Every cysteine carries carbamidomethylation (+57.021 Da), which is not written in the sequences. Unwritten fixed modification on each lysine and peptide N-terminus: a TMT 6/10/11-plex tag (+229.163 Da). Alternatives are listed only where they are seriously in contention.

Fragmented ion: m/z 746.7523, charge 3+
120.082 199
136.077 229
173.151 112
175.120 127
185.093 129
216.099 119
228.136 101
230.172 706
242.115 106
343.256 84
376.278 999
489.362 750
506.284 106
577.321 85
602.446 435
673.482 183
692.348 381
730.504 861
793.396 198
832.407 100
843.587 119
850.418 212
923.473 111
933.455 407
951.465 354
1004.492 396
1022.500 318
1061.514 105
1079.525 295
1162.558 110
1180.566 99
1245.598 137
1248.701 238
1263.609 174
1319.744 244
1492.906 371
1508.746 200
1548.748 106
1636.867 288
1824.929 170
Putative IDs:
1. FQ[Deamidated]ADTGTAGTTNLGALLK, probability 0.98
Molecular formula: C93[13C]8H166N22[15N]2O32; Mass error: +1.9 ppm; Share of listed intensity explained: 79%; Observed mass: 2237.235 Da; Stretches of unproven order: F1-Q2, T11-N12
Matched peaks:
120.082 199 imm F
136.077 229 ?
173.151 112 ?
175.120 127 ?
185.093 129 ?
216.099 119 int TN
228.136 101 int NL
230.172 706 intact tag
242.115 106 ?
343.256 84 ?
376.278 999 y1
489.362 750 y2
506.284 106 b2
577.321 85 b3
602.446 435 y3
673.482 183 y4
692.348 381 b4
730.504 861 y5
793.396 198 b5
832.407 100 b6-H2O
843.587 119 y6
850.418 212 b6
923.473 111 a7
933.455 407 b7-H2O
951.465 354 b7
1004.492 396 b8-H2O
1022.500 318 b8
1061.514 105 b9-H2O
1079.525 295 b9
1162.558 110 b10-H2O
1180.566 99 b10
1245.598 137 ?
1248.701 238 ?
1263.609 174 b11-H2O
1319.744 244 ?
1492.906 371 ?
1508.746 200 b13
1548.748 106 b14-NH3
1636.867 288 ?
1824.929 170 ?

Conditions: The biological source of the sample is Cupriavidus necator H16. Conditions of this sample: strain: H16; material: cells. Proteolysis: trypsin. MS/MS acquired on Q Exactive. Charge deconvolution was applied to those fragments whose charge was readable.